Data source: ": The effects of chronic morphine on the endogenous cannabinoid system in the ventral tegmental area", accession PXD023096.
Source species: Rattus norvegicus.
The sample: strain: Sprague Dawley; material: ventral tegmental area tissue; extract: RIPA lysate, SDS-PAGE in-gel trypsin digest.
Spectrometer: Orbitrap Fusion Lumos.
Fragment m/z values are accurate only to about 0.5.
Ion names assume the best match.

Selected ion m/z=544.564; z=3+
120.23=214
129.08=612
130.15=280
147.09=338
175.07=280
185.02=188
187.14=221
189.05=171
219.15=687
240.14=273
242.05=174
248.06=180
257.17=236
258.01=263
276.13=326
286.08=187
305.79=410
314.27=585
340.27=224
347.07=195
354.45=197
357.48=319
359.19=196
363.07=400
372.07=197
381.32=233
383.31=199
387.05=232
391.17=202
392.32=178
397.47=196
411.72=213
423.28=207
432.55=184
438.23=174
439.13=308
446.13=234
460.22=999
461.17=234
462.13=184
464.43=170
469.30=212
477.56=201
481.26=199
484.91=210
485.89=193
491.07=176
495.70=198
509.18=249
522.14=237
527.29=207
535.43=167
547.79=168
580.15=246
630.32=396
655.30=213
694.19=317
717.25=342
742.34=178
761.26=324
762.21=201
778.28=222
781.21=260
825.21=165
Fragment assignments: 129.08 y(1)-H2O+ or b(2)++, 147.09 y(1)+, 240.14 b(2)-NH3+, 257.17 b(2)+, 276.13 y(2)+, 340.27 b(3)-H3PO4+, 363.07 y(3)+, 391.17 y(7)++, 438.23 b(3)+, 460.22 y(4)+, 461.17 y(4)+ iso1, 694.19 y(6)+
Interpretation: KKT[Phospho]VS[Phospho]FSSM[Oxidation]PSEK, uncertain; or KKTVSFS[Phospho]S[Phospho]M[Oxidation]PSEK, outside chance; or KKT[Phospho]VSFS[Phospho]SM[Oxidation]PSEK, outside chance; or KKTVS[Phospho]FS[Phospho]SM[Oxidation]PSEK, outside chance
The doubt is over which residue is modified.
Taxon: Rattus norvegicus
Observed mass: 1630.670 Da